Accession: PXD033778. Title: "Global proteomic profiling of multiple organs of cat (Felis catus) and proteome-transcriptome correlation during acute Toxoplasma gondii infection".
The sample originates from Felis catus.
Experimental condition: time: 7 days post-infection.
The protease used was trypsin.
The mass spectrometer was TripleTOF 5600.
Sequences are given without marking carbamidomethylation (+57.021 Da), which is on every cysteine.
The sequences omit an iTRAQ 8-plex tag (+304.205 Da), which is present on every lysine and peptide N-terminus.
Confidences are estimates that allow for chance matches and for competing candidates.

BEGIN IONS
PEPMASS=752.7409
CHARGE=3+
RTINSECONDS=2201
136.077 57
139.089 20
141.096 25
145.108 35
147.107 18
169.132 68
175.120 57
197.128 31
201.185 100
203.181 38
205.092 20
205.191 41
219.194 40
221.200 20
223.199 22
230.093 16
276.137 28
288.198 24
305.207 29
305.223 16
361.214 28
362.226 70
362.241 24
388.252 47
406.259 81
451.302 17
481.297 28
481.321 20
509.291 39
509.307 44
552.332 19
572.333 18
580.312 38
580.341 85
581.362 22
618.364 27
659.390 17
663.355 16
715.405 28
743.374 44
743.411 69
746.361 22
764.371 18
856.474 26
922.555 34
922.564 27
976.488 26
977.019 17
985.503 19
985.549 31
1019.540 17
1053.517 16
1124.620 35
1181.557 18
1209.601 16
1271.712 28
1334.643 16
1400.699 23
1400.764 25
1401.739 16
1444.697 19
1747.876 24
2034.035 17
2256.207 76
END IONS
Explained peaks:
  136.077 Y immonium
  175.120 y1
  361.214 y3
  509.307 b2
  580.341 b3
  743.411 b4
  856.474 b5
  922.564 y5
  985.549 b6
  1124.620 y7
  1271.712 y8
  1334.643 b9
  2256.207 prec
Rank 1: GFAYIEFSDKESVR (prob. 99%)
Mods: only the fixed ones | Formula: C89[13C]14H158N24[15N]2O30 | Cleavages seen: 9 of 13 | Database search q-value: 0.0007 | Protein: BCL2L2-PABPN1 readthrough (BCL2L2-PABPN1, A0ABI7YD02) | Protein's organism: Felis catus